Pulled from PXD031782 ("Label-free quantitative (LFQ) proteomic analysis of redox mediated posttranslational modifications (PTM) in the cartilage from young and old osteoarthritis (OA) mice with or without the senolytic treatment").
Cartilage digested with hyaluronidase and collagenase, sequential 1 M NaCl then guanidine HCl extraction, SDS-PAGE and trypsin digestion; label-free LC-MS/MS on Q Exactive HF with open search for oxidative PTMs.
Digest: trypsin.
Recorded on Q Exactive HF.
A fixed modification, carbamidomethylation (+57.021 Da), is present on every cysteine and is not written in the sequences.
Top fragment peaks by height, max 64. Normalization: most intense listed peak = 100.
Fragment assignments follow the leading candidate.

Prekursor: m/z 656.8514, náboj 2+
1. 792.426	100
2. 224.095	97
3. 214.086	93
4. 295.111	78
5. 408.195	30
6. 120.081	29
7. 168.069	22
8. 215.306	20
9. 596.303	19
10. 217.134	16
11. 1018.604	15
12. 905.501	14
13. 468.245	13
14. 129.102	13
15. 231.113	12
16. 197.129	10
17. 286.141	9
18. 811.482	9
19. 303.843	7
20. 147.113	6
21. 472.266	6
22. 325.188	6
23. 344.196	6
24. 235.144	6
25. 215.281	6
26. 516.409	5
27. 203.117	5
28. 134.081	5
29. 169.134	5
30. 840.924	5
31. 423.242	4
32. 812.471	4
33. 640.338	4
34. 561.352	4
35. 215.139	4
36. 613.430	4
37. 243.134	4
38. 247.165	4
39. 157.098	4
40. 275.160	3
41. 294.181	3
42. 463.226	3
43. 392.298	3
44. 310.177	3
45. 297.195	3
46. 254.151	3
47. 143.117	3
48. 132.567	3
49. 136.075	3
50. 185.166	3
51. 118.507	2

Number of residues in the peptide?
12 residues.

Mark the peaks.
147.113 [y1+]; 294.181 [y2+]; 468.245 [y4+]; 596.303 [y6+]; 792.426 [y8+]; 905.501 [y9+]; 295.111 [b2+]; 408.195 [b3+]; 129.102 [y1-H2O+]; 231.113 [b2-CH4SO+]; 344.196 [b3-CH4SO+]; 157.098 [int. VG]; 169.134 [int. PV-CO]; 197.129 [int. PV]; 254.151 [int. PVG]; 325.188 [int. PVGA]; 120.081 [immonium F]

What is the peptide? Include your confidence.
FM[+15.9949]ILPVGASSFK
Match probability: 0.99